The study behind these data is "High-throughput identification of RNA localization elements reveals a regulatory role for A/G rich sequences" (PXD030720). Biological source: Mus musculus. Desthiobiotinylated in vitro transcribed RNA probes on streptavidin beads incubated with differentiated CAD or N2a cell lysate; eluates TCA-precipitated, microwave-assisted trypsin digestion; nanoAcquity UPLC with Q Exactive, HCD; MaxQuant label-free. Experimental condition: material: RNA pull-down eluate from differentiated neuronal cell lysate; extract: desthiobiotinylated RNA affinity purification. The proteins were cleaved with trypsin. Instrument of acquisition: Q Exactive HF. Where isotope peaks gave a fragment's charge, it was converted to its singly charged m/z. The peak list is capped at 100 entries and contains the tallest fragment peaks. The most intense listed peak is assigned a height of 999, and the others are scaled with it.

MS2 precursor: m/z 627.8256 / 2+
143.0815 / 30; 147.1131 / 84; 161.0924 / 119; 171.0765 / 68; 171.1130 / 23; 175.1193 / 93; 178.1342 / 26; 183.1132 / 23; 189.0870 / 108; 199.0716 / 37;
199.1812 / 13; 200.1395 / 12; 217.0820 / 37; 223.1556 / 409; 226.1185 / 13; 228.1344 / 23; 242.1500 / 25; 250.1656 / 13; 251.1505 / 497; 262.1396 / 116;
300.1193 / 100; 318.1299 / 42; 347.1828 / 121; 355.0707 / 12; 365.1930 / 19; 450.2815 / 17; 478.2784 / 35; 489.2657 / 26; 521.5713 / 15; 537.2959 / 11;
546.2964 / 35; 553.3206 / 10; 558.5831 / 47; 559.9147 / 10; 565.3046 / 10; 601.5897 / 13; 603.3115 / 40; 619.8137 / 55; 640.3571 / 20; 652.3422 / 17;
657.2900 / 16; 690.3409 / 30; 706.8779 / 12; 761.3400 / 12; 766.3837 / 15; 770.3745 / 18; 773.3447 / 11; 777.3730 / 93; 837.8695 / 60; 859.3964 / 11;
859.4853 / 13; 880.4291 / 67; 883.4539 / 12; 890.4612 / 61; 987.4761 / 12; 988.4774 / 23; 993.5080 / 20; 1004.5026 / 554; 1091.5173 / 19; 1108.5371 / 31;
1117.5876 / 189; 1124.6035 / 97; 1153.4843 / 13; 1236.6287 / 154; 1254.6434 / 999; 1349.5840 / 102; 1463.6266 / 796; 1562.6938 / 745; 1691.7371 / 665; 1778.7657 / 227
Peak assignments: 147.1131 = y1 | 262.1396 = y2 | 489.2657 = y4 | 603.3115 = y5 | 690.3409 = y6 | 777.3730 = y7 | 890.4612 = y8 | 1004.5026 = y9 | 1117.5876 = y10 | 251.1505 = b2 | 365.1930 = b3 | 478.2784 = b4 | 565.3046 = b5 | 652.3422 = b6 | 766.3837 = b7 | 880.4291 = b8 | 993.5080 = b9 | 1108.5371 = b10 | 987.4761 = y9-NH3 | 347.1828 = b3-H2O | 1091.5173 = b10-NH3 | 223.1556 = a2 | 450.2815 = a4 | 1254.6434 = p
Possible peptides: {"HLNLSSNNLDK": "99%"}
Chemical formula: C52H87N17O19
Calculated mass: 1253.6364 Da
Matched intensity: 46%
Bonds covered: 10 of 10
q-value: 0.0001
Neutral mass: 1253.637 Da